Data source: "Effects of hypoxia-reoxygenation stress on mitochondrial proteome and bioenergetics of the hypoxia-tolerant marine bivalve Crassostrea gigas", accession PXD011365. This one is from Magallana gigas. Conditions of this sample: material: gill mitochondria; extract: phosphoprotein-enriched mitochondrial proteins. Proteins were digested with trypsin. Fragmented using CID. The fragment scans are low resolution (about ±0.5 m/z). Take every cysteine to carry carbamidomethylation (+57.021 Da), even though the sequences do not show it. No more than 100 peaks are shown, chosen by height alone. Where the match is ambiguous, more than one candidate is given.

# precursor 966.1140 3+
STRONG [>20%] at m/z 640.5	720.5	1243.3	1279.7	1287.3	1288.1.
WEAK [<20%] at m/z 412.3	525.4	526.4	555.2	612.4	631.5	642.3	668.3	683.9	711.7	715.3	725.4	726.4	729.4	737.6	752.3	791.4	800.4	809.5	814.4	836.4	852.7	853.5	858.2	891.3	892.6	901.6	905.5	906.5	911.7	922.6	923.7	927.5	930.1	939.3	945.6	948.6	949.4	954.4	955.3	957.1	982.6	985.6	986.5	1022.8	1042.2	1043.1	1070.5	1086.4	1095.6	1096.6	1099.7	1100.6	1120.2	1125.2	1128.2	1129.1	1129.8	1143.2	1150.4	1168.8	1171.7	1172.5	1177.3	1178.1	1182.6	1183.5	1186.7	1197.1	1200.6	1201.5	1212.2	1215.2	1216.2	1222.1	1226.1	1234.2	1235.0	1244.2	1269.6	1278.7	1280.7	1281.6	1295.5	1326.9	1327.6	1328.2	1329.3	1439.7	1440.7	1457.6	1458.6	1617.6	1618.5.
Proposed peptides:
1) YCSGSSGDICKLECPSNQQLSLPAPK (confident)
Modified residues: only the fixed ones | Formula: C120H194N34O43S3 | Calculated monoisotopic mass: 2895.3201 Da | Precursor neutral mass: 2895.320 Da | Cleavage: one end was not made by the enzyme
Interpreted peaks: y4 = 412.3, y5 = 525.4, b5 = 555.2, y6 = 612.4, y12(2+) = 640.5, b6 = 642.3, y13(2+) or b13-18(2+) = 720.5, y7 = 725.4, y7 iso1 = 726.4, b13(2+) = 729.4, b14(2+) = 809.5, b8 = 814.4, y16(2+) = 905.5, y17(2+) = 985.6, y18(2+) = 1042.2, y10 = 1095.6, y10 iso1 = 1096.6, y19(2+) = 1099.7, y20(2+) = 1128.2, y21(2+) = 1171.7, y11 = 1182.6, y22(2+) = 1215.2, b22(2+) = 1243.3, y12 = 1279.7, y12 iso1 = 1280.7, y24(2+) = 1287.3, y13 = 1439.7, y13 iso1 = 1440.7, b13 = 1457.6, b13 iso1 = 1458.6, b14 = 1617.6, b14 iso1 = 1618.5